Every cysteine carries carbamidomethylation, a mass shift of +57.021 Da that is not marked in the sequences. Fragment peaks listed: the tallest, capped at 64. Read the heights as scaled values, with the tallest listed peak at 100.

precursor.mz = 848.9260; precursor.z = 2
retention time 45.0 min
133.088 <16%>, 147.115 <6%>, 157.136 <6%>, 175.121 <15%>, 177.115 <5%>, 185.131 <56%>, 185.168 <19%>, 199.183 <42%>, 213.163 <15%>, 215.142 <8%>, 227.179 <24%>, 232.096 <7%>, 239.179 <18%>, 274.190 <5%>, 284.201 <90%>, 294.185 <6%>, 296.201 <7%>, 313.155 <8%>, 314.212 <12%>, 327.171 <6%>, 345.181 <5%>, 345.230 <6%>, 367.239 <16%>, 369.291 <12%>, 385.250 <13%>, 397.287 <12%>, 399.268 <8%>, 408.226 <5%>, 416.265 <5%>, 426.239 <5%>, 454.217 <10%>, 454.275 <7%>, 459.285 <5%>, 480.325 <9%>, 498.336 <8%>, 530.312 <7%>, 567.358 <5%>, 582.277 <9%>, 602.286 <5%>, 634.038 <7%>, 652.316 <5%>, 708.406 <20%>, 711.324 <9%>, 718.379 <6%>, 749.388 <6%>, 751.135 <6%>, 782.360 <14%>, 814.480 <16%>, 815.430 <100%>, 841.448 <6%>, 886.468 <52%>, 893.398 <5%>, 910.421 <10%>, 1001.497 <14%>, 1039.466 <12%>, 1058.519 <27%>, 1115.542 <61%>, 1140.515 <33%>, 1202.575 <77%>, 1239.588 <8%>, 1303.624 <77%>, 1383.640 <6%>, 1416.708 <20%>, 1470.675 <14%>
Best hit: LLSGSVTEQAEQCFK (confidence 99%)
Mods: only the fixed ones
Calculated monoisotopic mass: 1695.8138 Da
Error: +13.9 ppm
Explained intensity: 21%
Protein: Reactive intermediate/imine deaminase (CKN69_06520, A0A7Z8D192)
Protein positions: 46-60
Protein's organism: Carnobacterium divergens
Neutral mass: 1695.837 Da
Peak assignments: 147.115 is y1, 294.185 is y2, 454.217 is y3, 582.277 is y4, 711.324 is y5, 782.360 is y6, 910.421 is y7, 1039.466 is y8, 1140.515 is y9, 1239.588 is y10, 1383.640 is y12, 1470.675 is y13, 227.179 is b2, 314.212 is b3, 893.398 is y7-NH3, 296.201 is b3-H2O, 199.183 is a2, 232.096 is SGS internal, 345.181 is LSGS internal

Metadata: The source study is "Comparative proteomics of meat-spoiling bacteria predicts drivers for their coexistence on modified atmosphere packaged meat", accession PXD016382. Sample conditions: material: bacterial cells; medium: meat simulation medium; time: exponential growth phase. The proteins were cleaved with trypsin. The instrument in this experiment was Q Exactive HF-X; ions were fragmented by HCD.